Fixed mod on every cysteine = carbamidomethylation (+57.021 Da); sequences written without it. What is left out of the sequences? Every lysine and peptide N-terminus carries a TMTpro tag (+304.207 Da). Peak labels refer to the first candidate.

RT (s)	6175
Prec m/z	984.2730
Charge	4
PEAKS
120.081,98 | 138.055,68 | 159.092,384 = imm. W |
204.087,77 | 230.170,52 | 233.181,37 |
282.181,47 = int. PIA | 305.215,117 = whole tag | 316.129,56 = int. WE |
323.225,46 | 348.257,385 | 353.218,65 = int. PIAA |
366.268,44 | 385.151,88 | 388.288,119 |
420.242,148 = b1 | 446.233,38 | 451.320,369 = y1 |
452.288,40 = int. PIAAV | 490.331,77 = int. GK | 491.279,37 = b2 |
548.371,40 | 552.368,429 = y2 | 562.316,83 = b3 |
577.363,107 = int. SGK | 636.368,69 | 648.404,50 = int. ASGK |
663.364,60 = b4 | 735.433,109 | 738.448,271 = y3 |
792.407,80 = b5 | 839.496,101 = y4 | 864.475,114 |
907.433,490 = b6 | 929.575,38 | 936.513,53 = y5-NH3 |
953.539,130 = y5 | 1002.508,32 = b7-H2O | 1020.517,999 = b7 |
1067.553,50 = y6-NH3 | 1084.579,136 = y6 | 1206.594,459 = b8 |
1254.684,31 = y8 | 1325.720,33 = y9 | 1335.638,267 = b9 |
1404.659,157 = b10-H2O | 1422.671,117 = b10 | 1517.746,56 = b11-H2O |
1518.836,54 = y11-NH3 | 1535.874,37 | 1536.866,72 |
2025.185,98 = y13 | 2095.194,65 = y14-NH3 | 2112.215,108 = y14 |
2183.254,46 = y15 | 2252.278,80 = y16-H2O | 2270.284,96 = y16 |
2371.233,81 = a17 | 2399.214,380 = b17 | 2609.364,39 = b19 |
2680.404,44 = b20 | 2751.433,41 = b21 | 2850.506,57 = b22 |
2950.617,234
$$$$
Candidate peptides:
1. N(deam)AATEDLWESLESASGKPIAAVMNTWTK, probability 99%
Mods: deamidation on N1
Molecular formula: C156[13C]21H280N36[15N]6O55S
Error: -0.6 ppm
Intensity explained: 79%
Observed mass: 3933.063 Da
Order taken from the database: L11-E12, G16-K17, P18-I19

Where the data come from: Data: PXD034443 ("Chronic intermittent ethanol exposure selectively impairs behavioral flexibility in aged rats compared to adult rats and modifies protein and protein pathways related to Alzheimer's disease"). The sample analysed here came from Rattus norvegicus. Experimental condition: material: hippocampus; time: aged (70 weeks old at start); tmt mix: ethanol gavage and water gavage rats; fraction: 10. The digestion used trypsin. The experiment used Q Exactive HF as its mass spectrometer.